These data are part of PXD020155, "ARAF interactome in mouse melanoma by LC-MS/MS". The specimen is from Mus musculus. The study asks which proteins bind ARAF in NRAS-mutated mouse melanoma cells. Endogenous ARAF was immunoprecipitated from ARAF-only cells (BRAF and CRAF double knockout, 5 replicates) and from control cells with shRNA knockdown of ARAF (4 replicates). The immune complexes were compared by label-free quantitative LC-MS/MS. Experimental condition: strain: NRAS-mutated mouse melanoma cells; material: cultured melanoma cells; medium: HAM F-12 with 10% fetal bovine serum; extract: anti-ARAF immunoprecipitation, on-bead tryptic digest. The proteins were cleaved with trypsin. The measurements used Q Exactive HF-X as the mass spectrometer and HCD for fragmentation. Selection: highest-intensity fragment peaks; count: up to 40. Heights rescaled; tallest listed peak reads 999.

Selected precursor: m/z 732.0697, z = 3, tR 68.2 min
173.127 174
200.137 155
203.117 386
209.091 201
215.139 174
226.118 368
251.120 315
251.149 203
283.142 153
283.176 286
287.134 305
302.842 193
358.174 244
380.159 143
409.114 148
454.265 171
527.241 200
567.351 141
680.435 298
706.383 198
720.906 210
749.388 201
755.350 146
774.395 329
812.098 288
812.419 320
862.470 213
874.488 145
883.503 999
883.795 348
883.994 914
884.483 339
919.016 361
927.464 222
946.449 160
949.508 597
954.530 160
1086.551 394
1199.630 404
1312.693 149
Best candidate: ATNAAPLDKILHGSVGYLTPR
Estimated probability: 0.90
Mods: none; Chemical formula: C98H160N28O29; Explained intensity: 38%; Species: Mus musculus; Observed mass: 2193.187 Da; Order taken from the database: A1-N3, P6-D8, K9-I10, G13-V15, G16-R21
Annotated peaks: y16^2 = 883.503, y9 = 949.508, y11 = 1199.630, y10 = 1086.551, y17^2 = 919.016, b3 = 287.134, b4 = 358.174, y13^2 = 720.906, y6 = 706.383, internal-PLDK = 454.265, y18^2 = 954.530, y8-H2O = 874.488, internal-PLDKI = 567.351